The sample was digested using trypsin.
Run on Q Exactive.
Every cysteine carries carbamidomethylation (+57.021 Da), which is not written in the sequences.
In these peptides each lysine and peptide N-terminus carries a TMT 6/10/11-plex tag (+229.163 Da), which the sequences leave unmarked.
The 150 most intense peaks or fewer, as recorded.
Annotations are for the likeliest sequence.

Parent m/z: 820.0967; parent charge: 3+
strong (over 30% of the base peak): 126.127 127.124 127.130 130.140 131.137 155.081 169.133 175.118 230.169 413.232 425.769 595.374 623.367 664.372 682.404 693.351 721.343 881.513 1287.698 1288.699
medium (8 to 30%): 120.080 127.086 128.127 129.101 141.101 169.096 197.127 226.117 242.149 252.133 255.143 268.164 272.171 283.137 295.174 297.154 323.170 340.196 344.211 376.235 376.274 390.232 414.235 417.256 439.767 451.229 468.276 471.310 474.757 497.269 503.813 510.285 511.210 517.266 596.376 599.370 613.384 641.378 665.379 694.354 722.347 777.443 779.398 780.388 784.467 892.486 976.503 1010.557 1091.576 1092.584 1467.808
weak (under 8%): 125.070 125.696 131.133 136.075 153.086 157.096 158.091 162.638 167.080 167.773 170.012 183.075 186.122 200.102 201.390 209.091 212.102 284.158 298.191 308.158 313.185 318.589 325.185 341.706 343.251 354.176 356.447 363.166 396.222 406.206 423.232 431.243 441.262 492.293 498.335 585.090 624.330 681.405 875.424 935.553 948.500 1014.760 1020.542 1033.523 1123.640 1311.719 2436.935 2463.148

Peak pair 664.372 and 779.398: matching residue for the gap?
The gap equals 115.026 and corresponds to aspartate (D), which has a residue mass of 115.027.

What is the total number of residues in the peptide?
21 amino acid residues.

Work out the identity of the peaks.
[(175.118, "y1 +R"), (423.232, "y3 +TF"), (664.372, "y5 +LQ"), (779.398, "y6 +D"), (892.486, "y7 +L"), (1020.542, "y8 +Q"), (1091.576, "y9 +A"), (1287.698, "y11 +PV"), (344.211, "b2 +GG"), (511.210, "b3 +S(+79.97)"), (721.343, "b5 +PL"), (875.424, "b7 +PG"), (158.091, "y1-NH3"), (406.206, "y3-NH3"), (413.232, "b3-H3PO4"), (510.285, "b4-H3PO4"), (623.367, "b5-H3PO4"), (777.443, "b7-H3PO4"), (693.351, "a5"), (226.117, "int. GPA"), (252.133, "int. PGP"), (268.164, "int. LPG"), (297.154, "int. PAQ"), (313.185, "int. AQL"), (323.170, "int. PGPA"), (325.185, "int. QPV"), (354.176, "int. GPAQ"), (396.222, "int. AQPV"), (451.229, "int. PGPAQ"), (624.330, "int. PVAQLD"), (120.080, "imm. F"), (230.169, "intact tag"), (126.127, "reporter"), (127.124, "reporter"), (127.130, "reporter"), (128.127, "reporter"), (130.140, "reporter"), (131.133, "reporter"), (131.137, "reporter"), (414.235, "b3-H3PO4 isotope"), (665.379, "y5 isotope"), (694.354, "a5 isotope"), (722.347, "b5 isotope"), (1092.584, "y9 isotope"), (1288.699, "y11 isotope")]

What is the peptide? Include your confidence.
GGS(+79.97)PLPGPAQPVAQLDLQTFR
Assignment confidence: 99%